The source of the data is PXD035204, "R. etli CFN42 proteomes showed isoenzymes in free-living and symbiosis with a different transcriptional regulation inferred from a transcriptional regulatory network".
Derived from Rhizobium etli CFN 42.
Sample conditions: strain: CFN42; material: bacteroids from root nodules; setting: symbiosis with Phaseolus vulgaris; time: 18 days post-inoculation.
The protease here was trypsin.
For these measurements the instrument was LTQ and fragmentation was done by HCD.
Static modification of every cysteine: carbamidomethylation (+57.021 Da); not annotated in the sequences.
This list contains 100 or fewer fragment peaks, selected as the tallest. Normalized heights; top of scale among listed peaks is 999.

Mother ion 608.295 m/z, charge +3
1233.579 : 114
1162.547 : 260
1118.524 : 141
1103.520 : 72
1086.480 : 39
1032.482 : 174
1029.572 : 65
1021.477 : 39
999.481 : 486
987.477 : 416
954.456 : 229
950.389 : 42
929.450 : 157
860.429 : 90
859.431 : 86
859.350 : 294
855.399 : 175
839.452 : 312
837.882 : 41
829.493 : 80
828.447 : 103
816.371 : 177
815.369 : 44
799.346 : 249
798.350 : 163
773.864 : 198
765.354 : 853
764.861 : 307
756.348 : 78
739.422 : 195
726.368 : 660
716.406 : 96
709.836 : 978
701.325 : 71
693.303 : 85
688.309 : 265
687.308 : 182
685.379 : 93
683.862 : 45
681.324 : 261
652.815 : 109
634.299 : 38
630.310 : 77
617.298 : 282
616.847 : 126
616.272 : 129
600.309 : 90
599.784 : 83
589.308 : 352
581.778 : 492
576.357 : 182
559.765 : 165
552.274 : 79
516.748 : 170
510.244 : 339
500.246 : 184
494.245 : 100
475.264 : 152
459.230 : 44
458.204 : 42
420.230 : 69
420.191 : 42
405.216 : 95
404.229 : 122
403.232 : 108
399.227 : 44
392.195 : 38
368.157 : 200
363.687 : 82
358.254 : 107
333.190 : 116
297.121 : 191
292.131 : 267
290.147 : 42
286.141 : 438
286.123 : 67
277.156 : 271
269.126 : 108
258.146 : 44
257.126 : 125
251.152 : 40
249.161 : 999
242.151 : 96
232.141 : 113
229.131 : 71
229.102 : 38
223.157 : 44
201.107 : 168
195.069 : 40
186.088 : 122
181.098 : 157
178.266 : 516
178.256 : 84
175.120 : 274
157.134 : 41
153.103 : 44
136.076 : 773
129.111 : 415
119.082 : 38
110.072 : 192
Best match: IYQGGAAYCIHNAATGR
Estimated confidence: 99%
Molecular formula: C78H119N25O24S
Intensity explained: 55%
Bonds covered: 16 of 16
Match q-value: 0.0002
Fragment matches: 175.120 y1 +R; 232.141 y2 +G; 333.190 y3 +T; 404.229 y4 +A; 475.264 y5 +A; 589.308 y6 +N; 726.368 y7 +H; 363.687 y7++; 839.452 y8 +I; 420.230 y8++; 999.481 y9 +C; 500.246 y9++; 1162.547 y10 +Y; 581.778 y10++; 1233.579 y11 +A; 617.298 y11++; 652.815 y12++ +A; 681.324 y13++ +G; 709.836 y14++ +G; 773.864 y15++ +Q; 855.399 y16++ +Y; 277.156 b2 +IY; 405.216 b3 +Q; 229.131 y5-H2O++; 764.861 y15-H2O++; 765.354 y15-NH3++; 701.325 b13-H2O++; 816.371 b16-NH3++; 249.161 a2; 186.088 internal-QG; 223.157 internal-IH-CO; 251.152 internal-IH; 257.126 internal-NAA; 292.131 internal-YQ; 110.072 H immonium; 136.076 Y immonium